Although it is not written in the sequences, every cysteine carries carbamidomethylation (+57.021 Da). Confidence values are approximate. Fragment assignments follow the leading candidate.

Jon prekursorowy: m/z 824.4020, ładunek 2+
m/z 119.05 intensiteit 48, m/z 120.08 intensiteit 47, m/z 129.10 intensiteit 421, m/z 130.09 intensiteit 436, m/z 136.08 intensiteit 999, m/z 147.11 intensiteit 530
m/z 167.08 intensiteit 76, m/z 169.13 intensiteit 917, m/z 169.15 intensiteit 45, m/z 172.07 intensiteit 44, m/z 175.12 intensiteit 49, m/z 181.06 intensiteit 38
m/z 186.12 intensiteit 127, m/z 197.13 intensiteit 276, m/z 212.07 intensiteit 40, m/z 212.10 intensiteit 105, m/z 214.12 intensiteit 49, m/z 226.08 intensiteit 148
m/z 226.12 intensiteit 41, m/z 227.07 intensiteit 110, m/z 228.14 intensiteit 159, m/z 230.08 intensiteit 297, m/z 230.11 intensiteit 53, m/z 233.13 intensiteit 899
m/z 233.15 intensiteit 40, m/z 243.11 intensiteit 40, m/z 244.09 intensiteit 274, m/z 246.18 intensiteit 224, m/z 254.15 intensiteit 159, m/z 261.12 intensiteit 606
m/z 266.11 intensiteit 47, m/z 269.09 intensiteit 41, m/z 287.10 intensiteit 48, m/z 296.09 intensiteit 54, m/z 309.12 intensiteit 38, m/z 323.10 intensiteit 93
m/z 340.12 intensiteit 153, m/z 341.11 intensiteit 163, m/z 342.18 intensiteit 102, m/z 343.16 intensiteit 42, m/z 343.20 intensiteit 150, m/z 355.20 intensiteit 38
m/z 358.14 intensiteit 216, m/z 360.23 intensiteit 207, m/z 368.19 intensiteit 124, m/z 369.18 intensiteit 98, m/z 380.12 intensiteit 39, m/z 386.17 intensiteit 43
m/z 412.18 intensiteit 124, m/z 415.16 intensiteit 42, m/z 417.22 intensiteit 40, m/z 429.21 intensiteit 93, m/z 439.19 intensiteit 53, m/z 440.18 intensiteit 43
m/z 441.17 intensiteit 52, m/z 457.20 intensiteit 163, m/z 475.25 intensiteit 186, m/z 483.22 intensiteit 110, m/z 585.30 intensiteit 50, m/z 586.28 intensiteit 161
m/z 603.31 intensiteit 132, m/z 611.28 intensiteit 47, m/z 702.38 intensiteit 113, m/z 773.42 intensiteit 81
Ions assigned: y1 147.11; y2 246.18; y3 360.23; y4 475.25; y5 603.31; y6 702.38; y7 773.42; b2 261.12; b4 417.22; y1-18 129.10; y1-17 130.09; y3-17 343.20; y5-18 585.30; y5-17 586.28; b3-18 342.18; a2 233.13; int(PV-28) 169.13; int(NV-28) 186.12; int(PV) 197.13; int(QT-18) 212.10; int(NV) 214.12; int(VQ) 228.14; int(N[Deamidated]N) 230.08; int(QT) 230.11; int(NQ) 243.11; int(QD) 244.09; int(PVG) 254.15; int(GN[Deamidated]N) 287.10; int(VQD) 343.16; int(N[Deamidated]NQ) 358.14; int(PVGN[Deamidated]) 369.18; int(VGN[Deamidated]N) 386.17; int(GN[Deamidated]NQ) 415.16; int(VQDN) 457.20; int(PVGN[Deamidated]N) 483.22; int(PVGN[Deamidated]NQ) 611.28; imm Y 136.08
Best match: YPVGN[Deamidated]NQTAVQDNVK, low / YPVGNN[Deamidated]QTAVQDNVK, low / YPVGNNQ[Deamidated]TAVQDNVK, very low
Positional isomers that this scan does not fully resolve.
Measured neutral mass: 1646.789 Da

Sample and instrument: The biological material was derived from Homo sapiens. Sample conditions: material: urinary exosomes. Enzyme: trypsin. Fragmentation mode: HCD.